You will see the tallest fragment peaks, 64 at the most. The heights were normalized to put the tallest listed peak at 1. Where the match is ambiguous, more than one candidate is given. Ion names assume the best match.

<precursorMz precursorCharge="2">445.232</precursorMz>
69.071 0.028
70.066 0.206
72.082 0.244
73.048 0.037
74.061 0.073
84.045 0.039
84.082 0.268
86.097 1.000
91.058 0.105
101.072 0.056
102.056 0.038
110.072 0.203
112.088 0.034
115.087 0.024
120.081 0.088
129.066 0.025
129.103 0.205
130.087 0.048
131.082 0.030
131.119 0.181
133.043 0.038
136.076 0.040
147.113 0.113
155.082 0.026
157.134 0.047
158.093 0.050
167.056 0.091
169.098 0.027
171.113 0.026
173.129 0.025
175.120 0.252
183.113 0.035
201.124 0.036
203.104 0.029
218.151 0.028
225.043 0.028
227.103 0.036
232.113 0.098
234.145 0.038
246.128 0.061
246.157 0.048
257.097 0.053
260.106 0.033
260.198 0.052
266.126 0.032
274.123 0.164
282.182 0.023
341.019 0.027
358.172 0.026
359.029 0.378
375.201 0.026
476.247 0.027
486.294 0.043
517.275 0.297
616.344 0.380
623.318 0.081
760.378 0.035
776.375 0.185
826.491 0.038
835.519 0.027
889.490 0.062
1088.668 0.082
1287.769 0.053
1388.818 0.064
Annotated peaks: y1 +R = 175.12, y3 +AE = 375.20, y5 +AA = 517.28, y6 +V = 616.34, y7 +C[Carbamidomethyl] = 776.38, b2 +IC[Carbamidomethyl] = 274.12, y1-NH3 = 158.09, y3-NH3 = 358.17, a2 = 246.13, internal VA = 171.11, internal C[Carbamidomethyl]V-CO = 232.11, internal C[Carbamidomethyl]V = 260.11, V immonium = 72.08, E-H2O immonium = 84.05, L/I immonium = 86.10, E immonium = 102.06, R-NH3 immonium = 112.09, C(cam) immonium = 133.04
What it could be: {"IC[Carbamidomethyl]VAAAER": 0.98}
Modified residues: carbamidomethylation on C2
Formula: C36H64N12O12S
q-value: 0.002
Protein: HTH-type transcriptional regulator RhmR (rhmR, A0ABY3YY42)
Protein's organism: Streptomyces rimosus
Measured neutral mass: 888.449 Da
Residues whose order the peaks leave open: A6-E7

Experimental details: Sample organism: Streptomyces rimosus subsp. rimosus. Sample details: material: cells. The digestion used trypsin. Acquired on Q Exactive HF. Processing: isotope clusters collapsed and converted to charge 1; other peaks left as measured.